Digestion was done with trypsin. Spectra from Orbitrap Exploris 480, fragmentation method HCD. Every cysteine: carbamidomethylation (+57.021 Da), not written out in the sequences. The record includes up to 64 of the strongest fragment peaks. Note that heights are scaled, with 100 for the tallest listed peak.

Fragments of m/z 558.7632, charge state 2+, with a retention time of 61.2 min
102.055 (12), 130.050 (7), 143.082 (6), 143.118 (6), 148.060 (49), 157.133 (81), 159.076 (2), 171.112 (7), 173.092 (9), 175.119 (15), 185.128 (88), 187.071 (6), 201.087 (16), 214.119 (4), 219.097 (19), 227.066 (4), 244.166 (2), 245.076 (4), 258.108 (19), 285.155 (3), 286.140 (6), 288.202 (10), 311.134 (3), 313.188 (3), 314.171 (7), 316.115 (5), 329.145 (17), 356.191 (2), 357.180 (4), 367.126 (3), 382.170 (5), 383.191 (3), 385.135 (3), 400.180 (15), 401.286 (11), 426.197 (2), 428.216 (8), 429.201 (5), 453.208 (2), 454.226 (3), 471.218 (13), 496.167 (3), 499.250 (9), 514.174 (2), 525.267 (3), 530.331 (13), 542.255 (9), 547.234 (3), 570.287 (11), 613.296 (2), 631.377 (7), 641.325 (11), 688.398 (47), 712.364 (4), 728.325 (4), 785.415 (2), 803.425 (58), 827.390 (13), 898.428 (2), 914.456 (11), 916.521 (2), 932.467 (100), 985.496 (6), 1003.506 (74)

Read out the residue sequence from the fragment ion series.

The precursor's neutral mass is 1115.512 Da, given m/z 558.7632 and charge 2+.

y series (read from the C-terminus; start 19.018, water plus a proton):
y1 148.060: +129.042 = E
y2 219.097: +71.037 = A
y(n) 547.234: +328.137 = an unresolved gap
Subtracting the last y ion from MH+: 569.29 = an unresolved gap

In the b series, reading runs from the N-terminus and begins at a proton (1.007):
b2 171.112: +170.105 = a gap that could be A + V, or G + L/I
b3 286.140: +115.028 = D
b4 357.180: +71.040 = A
b5 428.216: +71.036 = A
b6 499.250: +71.034 = A
b7 570.287: +71.037 = A
b8 641.325: +71.038 = A
b9 712.364: +71.039 = A
b10 827.390: +115.026 = D
b11 898.428: +71.038 = A
Remainder from the last b ion to MH+ minus water: 200.08 = a gap that could be A + E

Sequence with mass gaps: {170.105}DAAAAAADAAE.

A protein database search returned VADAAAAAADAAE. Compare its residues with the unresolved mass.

VA weighs 170.106, for the gap of 170.105.
Its calculated mass is 1115.509 Da, and the precursor gives 1115.512.

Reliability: 99%
Identified fragments: 148.060 y1, 219.097 y2, 547.234 y6, 171.112 b2, 286.140 b3, 357.180 b4, 428.216 b5, 499.250 b6, 570.287 b7, 641.325 b8, 712.364 b9, 827.390 b10, 898.428 b11, 130.050 y1-18, 201.087 y2-18, 143.118 a2, 102.055 imm(E)
Likely co-fragmented peptide: IAEDGTEIIR [z=2] - 175.119 y1, 185.128 b2, 288.202 y2, 314.171 b3, 401.286 y3, 429.201 b4, 530.331 y4, 631.377 y5, 688.398 y6, 803.425 y7, 932.467 y8, 1003.506 y9